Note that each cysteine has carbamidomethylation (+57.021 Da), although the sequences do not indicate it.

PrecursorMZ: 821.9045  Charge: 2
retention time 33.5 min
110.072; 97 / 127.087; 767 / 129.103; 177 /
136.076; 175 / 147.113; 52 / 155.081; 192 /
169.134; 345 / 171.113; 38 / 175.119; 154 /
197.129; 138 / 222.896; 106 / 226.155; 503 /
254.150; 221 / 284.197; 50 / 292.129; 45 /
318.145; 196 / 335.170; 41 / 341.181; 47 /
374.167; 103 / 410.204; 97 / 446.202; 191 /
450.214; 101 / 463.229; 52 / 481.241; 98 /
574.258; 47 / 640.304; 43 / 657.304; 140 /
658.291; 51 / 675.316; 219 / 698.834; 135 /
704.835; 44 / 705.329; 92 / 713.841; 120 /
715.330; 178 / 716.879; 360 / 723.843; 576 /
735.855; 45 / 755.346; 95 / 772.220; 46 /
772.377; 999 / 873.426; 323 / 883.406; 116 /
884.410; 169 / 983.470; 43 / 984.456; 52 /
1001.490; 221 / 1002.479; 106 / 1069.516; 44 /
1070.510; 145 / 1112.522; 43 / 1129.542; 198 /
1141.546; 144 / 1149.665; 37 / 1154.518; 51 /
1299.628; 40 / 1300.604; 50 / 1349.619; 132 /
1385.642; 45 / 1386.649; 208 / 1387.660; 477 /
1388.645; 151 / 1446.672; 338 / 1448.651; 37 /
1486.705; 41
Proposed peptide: PVPGYQQTPPQGMSR
Estimated confidence: almost certain, 99%
Monoisotopic mass: 1641.7933 Da
Precursor mass error: +0.7 ppm
Share of listed intensity explained: 56%
Backbone bonds with an ion: 8 of 14
Protein: Protein transport protein Sec24C (SEC24C, P53992)
Organism: Homo sapiens
Residues whose order the peaks leave open: P1-V2, G4-Y5, P9-Q11, G12-S14
Peaks accounted for: y7 (772.377), PG-28 internal (127.087), y13^2 (723.843), a2 (169.134), y13 (1446.672), y8 (873.426), VPG internal (254.150), y9 (1001.490), y10 (1129.542), PGY internal (318.145), PG internal (155.081), PGYQ internal (446.202), y13-17^2 (715.330), Y immonium (136.076), y1 (175.119), b2 (197.129), y12 (1349.619), y4 (450.214), y7-17 (755.346), y9-17 (984.456), y6-17 (658.291), PGYQQ internal (574.258), YQ internal (292.129), y10-17 (1112.522), y9-18 (983.470)

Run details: Taxonomy: Homo sapiens. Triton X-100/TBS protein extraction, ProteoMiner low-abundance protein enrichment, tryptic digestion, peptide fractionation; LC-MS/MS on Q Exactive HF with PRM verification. Experimental condition: material: liver tissue; method: LC-MS/MS, Q Exactive HF. Fragmentation = HCD.